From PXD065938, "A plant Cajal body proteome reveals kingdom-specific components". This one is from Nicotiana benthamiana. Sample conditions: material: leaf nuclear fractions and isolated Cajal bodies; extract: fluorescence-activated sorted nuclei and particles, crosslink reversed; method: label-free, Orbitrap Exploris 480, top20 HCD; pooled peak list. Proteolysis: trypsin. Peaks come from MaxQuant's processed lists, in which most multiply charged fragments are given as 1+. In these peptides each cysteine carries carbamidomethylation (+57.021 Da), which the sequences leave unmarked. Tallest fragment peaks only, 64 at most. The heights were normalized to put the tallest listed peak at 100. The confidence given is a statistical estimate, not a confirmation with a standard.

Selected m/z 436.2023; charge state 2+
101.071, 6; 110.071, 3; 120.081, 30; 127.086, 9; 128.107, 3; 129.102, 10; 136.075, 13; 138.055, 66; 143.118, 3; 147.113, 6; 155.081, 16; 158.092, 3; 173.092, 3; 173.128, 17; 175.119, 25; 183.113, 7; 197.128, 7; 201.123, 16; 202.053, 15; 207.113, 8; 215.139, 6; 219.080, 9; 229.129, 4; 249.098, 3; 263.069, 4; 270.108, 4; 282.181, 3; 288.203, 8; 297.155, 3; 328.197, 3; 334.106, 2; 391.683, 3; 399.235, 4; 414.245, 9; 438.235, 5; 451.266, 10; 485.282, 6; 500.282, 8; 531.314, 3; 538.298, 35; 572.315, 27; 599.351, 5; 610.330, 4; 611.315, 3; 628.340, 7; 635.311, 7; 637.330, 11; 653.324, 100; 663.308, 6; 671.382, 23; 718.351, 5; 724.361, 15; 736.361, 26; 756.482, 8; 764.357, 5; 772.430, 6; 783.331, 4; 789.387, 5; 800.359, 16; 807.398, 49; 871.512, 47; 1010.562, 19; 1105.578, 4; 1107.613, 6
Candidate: AM(ox)DSYLR (99%)
Theoretical neutral mass: 870.3906 Da
Precursor error: -0.6 ppm
Matched intensity: 35%
Measured neutral mass: 870.390 Da
Residues whose order the peaks leave open: none
Fragment annotation: 136.075 (Y immonium) | 155.081 (b2-CH4SO) | 158.092 (y1-NH3) | 175.119 (y1) | 219.080 (b2) | 270.108 (b3-CH4SO) | 288.203 (y2) | 334.106 (b3) | 451.266 (y3) | 538.298 (y4) | 635.311 (y5-H2O) | 653.324 (y5) | 736.361 (y6-CH4SO) | 783.331 (y6-NH3) | 800.359 (y6)